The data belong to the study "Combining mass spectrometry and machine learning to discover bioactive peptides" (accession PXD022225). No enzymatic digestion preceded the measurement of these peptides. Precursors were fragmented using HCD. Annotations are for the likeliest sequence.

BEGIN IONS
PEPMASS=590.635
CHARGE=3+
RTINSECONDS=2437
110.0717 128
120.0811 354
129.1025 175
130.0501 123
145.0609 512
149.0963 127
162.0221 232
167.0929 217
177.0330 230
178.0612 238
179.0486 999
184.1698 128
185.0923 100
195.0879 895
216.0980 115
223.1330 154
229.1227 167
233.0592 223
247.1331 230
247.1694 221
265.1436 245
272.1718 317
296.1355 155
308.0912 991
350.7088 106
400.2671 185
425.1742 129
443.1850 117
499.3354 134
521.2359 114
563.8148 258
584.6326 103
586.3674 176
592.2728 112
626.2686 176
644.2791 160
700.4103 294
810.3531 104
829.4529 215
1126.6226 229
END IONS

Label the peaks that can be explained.
110.0717 H immonium; 120.0811 F immonium; 167.0929 a2; 185.0923 int(PS); 195.0879 b2; 216.0980 int(TN); 272.1718 y2; 296.1355 b3; 350.7088 y6(2+); 400.2671 y3; 499.3354 y4; 563.8148 y10(2+); 584.6326 precursor-18(3+); 586.3674 y5; 626.2686 b6-18; 644.2791 b6; 700.4103 y6; 810.3531 b8-18; 829.4529 y7; 1126.6226 y10

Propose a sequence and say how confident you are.
1) GHTNSFPSLENSVKPR 0.99

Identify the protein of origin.
Very long chain fatty acid elongase 5 (Elovl5, Q8BHI7), residues 279 to 294.